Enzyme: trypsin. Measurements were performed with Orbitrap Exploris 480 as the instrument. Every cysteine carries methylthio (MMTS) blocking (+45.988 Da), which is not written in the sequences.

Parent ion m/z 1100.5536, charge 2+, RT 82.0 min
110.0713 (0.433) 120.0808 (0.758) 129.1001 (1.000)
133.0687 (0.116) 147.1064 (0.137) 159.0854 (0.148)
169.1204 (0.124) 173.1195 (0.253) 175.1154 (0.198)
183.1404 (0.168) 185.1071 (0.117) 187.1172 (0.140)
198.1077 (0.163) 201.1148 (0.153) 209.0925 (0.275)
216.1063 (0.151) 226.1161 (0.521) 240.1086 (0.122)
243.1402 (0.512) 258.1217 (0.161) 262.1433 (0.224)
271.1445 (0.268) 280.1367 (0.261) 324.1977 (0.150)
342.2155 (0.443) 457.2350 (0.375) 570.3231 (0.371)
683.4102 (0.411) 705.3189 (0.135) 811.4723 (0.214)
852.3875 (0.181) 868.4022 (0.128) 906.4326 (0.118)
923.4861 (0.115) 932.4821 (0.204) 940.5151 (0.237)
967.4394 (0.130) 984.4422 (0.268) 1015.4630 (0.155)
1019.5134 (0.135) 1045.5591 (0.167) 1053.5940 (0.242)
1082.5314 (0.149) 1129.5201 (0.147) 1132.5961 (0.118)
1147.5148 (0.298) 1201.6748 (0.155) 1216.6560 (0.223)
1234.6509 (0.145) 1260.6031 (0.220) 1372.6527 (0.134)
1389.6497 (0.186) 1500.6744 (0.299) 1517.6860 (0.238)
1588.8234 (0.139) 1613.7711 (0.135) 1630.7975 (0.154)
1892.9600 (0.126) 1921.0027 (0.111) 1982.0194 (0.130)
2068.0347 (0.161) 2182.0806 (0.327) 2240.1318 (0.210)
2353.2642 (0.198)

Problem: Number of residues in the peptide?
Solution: It has 18 residues.

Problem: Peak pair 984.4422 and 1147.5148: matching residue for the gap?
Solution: Difference 163.0726, in line with tyrosine (Y) (residue mass 163.0633).

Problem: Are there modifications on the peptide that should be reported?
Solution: None.

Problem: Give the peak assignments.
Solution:
984.4422 y8+
1147.5148 y9+ +Y
1260.6031 y10+ +L
1389.6497 y11+ +E
1517.6860 y12+ +Q
1630.7975 y13+ +I
342.2155 b3+ +NKV
457.2350 b4+ +D
570.3231 b5+ +L
683.4102 b6+ +I
811.4723 b7+ +Q
940.5151 b8+ +E
1053.5940 b9+ +L
1216.6560 b10+ +Y
1588.8234 b13+ +KED
1921.0027 b16+ +QGF
2068.0347 b17+ +F
1500.6744 y12-NH3+
1613.7711 y13-NH3+
226.1161 b2-NH3+
324.1977 b3-H2O+
923.4861 b8-NH3+
120.0808 imm(F)

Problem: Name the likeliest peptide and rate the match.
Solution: NKVDLIQELYKEDQGFFN 98%

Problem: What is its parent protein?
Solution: Fetuin-B-like (FETUB, A0AAD8DF72, Acipenser oxyrinchus), residues 387 to 404.

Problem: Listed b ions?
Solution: b3, b4, b5, b6, b7, b8, b9, b10, b13, b16 and b17.